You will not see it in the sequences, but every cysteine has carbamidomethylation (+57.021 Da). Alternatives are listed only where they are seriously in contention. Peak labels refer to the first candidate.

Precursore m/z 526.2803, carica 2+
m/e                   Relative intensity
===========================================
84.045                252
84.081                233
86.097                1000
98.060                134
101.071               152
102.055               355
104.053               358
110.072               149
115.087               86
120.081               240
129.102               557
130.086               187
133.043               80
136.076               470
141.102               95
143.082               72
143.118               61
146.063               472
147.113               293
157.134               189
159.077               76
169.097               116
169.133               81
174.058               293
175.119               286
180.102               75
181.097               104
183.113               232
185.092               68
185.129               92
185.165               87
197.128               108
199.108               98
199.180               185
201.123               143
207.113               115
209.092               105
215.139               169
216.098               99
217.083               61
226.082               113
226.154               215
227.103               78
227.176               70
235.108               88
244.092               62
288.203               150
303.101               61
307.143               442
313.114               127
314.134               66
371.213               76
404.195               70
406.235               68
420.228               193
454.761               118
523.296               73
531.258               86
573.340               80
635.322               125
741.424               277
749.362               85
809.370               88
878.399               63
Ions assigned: [(175.119, "y1"), (288.203, "y2"), (159.077, "b2"), (635.322, "b6"), (84.045, "Imm-E-H2O"), (86.097, "Imm-L/I"), (102.055, "Imm-E"), (110.072, "Imm-H")]
Interpretation: TGPLHEELR (confidence 0.95)
Modifications: none
Elemental formula: C45H74N14O15
Precursor mass error: +0.2 ppm
Backbone bonds with an ion: 4 of 8
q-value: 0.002
Protein: Sarcosine dehydrogenase (SARDH, E1BB28)
Residues: 486-494
Stretches of unproven order: T1-G2, P3-E6

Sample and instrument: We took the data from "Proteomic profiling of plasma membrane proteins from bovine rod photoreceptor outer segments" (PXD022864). The study's record names Bos taurus and Mus musculus. The sample: material: retina serial section; section number: 6. Proteolytic enzyme: trypsin. Which instrument and fragmentation? Q Exactive HF and HCD.